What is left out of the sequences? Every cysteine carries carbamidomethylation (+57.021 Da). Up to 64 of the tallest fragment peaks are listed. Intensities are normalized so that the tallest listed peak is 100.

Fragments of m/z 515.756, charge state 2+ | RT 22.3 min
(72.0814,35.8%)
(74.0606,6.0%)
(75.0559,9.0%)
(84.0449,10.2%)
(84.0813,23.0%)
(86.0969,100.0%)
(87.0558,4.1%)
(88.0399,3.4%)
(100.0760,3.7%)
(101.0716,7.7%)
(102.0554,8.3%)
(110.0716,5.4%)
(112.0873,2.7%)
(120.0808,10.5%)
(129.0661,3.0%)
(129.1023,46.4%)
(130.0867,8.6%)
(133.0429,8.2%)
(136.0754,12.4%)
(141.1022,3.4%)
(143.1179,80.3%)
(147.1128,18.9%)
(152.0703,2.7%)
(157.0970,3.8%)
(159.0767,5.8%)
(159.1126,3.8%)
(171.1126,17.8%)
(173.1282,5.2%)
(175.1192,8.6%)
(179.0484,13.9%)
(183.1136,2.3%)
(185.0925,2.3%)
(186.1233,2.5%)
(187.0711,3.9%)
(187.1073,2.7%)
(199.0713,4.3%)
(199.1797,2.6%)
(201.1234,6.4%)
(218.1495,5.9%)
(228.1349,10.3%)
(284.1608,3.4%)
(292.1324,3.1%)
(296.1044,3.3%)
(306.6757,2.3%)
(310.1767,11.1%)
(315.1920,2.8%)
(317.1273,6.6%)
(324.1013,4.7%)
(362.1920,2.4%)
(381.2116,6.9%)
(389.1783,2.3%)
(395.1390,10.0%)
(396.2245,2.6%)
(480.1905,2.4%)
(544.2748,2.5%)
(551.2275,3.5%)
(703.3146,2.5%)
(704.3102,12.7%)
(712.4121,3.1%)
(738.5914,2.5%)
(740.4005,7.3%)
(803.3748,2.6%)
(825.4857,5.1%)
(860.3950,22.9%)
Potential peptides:
* GIGVCYAYK, probability 0.99
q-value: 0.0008; Source protein: Adenylosuccinate synthetase (purA, E6MJV0); Position in protein: 143-151; Species: Pseudoramibacter alactolyticus; Neutral mass: 1029.497 Da
Fragment ions:
Imm-L/I	86.10
a(2)+	143.12
y(1)-H2O+	129.10
Imm-V	72.08
Imm-K-NH3	84.08
y(7)+	860.40
y(1)+	147.11
b(2)+	171.11
y(5)+	704.31
Imm-Y	136.08
y(2)+	310.18
b(3)+	228.13
int. CYA	395.14
y(1)-NH3+	130.09
Imm-C(cam)	133.04
y(3)+	381.21
int. GVC	317.13
int. CY	324.10
int. GV	157.10
int. CY-CO	296.10
y(6)+	803.37
y(4)+	544.27
b(7)-H2O+	703.31
int. GVCY	480.19

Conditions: Species listed for the study: Anaerostipes caccae and Pseudoramibacter alactolyticus. Experimental condition: material: cells; time: mid-exponential phase. The digest was prepared with trypsin. How were the spectra acquired? On Q Exactive, using HCD.